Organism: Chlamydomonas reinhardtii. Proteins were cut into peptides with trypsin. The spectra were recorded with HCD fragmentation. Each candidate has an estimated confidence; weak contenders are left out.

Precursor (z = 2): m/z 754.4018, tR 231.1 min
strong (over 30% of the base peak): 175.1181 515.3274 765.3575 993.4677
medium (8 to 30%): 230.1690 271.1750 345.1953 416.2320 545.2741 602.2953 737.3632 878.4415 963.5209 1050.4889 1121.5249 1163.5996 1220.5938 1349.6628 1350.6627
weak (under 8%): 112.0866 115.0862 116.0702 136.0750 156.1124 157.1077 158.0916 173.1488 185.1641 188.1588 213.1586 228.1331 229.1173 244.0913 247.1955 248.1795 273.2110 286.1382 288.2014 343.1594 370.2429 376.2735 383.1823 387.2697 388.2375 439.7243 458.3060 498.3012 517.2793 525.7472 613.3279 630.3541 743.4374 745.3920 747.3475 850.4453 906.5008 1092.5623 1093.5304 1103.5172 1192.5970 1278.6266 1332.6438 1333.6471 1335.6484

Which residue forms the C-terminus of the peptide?
It is arginine (R).

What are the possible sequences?
[TMT6plex]-DAEGYLDGAVLR - 99%

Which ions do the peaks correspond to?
[(175.1181, "y1"), (288.2014, "y2"), (387.2697, "y3"), (458.3060, "y4"), (515.3274, "y5"), (630.3541, "y6"), (743.4374, "y7"), (906.5008, "y8"), (963.5209, "y9"), (1092.5623, "y10"), (1163.5996, "y11"), (345.1953, "b1"), (416.2320, "b2"), (545.2741, "b3"), (602.2953, "b4"), (765.3575, "b5"), (878.4415, "b6"), (993.4677, "b7"), (1050.4889, "b8"), (1121.5249, "b9"), (1220.5938, "b10"), (157.1077, "y1-H2O"), (158.0916, "y1-NH3"), (271.1750, "y2-NH3"), (370.2429, "y3-NH3"), (498.3012, "y5-NH3"), (613.3279, "y6-NH3"), (747.3475, "b5-H2O"), (1103.5172, "b9-H2O"), (388.2375, "a2"), (517.2793, "a3"), (737.3632, "a5"), (850.4453, "a6"), (1093.5304, "a9"), (1192.5970, "a10"), (745.3920, "parent-H2O^2"), (185.1641, "internal VL-CO"), (213.1586, "internal VL"), (228.1331, "internal GAV"), (229.1173, "internal LD"), (244.0913, "internal DGA"), (286.1382, "internal LDG"), (343.1594, "internal DGAV"), (112.0866, "Imm-R-NH3"), (136.0750, "Imm-Y"), (230.1690, "cleaved tag")]